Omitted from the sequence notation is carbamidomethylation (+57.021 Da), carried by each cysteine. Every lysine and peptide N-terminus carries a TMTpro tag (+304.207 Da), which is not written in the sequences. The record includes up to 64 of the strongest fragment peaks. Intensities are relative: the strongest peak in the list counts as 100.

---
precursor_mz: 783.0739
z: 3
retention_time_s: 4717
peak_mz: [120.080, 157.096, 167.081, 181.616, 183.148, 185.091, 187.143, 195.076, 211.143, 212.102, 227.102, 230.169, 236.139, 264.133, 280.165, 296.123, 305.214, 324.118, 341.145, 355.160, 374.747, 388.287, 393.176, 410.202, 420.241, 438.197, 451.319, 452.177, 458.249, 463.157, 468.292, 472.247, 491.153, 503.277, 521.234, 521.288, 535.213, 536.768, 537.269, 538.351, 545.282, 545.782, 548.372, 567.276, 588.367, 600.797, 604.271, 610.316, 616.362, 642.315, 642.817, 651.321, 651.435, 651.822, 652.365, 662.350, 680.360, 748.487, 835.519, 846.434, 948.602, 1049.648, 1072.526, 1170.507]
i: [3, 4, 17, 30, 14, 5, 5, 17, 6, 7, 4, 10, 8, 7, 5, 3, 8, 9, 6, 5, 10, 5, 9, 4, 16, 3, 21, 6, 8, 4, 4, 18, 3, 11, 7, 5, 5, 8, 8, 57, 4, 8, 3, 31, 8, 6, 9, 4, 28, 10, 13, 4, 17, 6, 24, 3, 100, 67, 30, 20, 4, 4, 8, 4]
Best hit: DM(+15.99)LPS(+79.97)PEQTLSPLSK, probability 0.99
Error: -1.7 ppm; Bonds covered: 11 of 14; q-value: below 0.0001; Precursor neutral mass: 2346.200 Da
Matched peaks: 680.360 -> b3, 748.487 -> y4, 538.351 -> y2, 567.276 -> b2, 835.519 -> y5, 616.362 -> b3-CH4SO, 652.365 -> a3, 451.319 -> y1, 846.434 -> b5-H3PO4, 651.435 -> y3, 167.081 -> int(SP-H2O), 420.241 -> b1, 183.148 -> int(LP-CO), 503.277 -> b2-CH4SO, 374.747 -> y4++, 1072.526 -> b7-H3PO4, 305.214 -> tag ion, 211.143 -> int(LP), 355.160 -> int(PEQ), 185.091 -> int(SP), 227.102 -> int(PE), 1170.507 -> b7, 948.602 -> y6, 157.096 -> int(SP-CO), 1049.648 -> y7, 491.153 -> int(PS(+79.97)PE), 662.350 -> b3-H2O

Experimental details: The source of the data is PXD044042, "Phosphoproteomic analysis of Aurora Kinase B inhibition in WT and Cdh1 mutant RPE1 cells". This sample is of Homo sapiens origin. The sample: strain: RPE1; material: cells; tmt mix: wild type and Cdh1 mutant, barasertib and untreated. Digestion of the proteins employed trypsin. Data were collected with HCD fragmentation on Orbitrap Eclipse.